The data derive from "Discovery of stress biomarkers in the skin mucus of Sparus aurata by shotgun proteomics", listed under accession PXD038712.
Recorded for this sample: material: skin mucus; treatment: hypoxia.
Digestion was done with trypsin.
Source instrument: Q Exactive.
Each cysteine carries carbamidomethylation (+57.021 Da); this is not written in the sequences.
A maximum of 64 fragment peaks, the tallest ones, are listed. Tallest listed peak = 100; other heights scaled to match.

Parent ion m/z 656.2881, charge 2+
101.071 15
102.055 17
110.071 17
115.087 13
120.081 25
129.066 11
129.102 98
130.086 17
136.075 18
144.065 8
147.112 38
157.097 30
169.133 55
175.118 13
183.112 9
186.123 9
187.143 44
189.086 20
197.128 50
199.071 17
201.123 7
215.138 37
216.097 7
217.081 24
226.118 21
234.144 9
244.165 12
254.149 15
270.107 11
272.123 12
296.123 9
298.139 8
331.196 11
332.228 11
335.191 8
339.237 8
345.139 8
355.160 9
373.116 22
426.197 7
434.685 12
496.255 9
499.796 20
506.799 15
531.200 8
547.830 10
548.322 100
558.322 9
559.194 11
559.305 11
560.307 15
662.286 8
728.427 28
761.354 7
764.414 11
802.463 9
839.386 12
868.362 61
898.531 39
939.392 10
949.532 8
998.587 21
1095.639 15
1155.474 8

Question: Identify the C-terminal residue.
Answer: The residue is lysine (K).

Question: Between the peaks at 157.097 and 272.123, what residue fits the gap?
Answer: Observed difference: 115.026. Matching residue: aspartate (D). Residue mass: 115.027.

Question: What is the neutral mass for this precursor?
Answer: 1310.562 Da, found by subtracting 1.00728 from the m/z and multiplying the difference by 2.

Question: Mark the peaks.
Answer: a2 = 129.102; y1-NH3 = 130.086; imm Y = 136.075; y1 = 147.112; b2 = 157.097; b3 = 272.123; b4-H2O = 355.160; internal-PCD = 373.116; b5-H2O = 426.197; y6++ = 434.685; y3 = 496.255; internal-PCDW = 559.194; y6 = 868.362; y7 = 939.392; y9 = 1155.474

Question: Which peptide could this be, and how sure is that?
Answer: {"GVDTAPCDWYK": "99%"}
Likely also present: TLPPVLELDGKK/2 at m/z 655.39, with b2 = 215.138; y3 = 332.228; y7 = 802.463; y9 = 998.587; y10 = 1095.639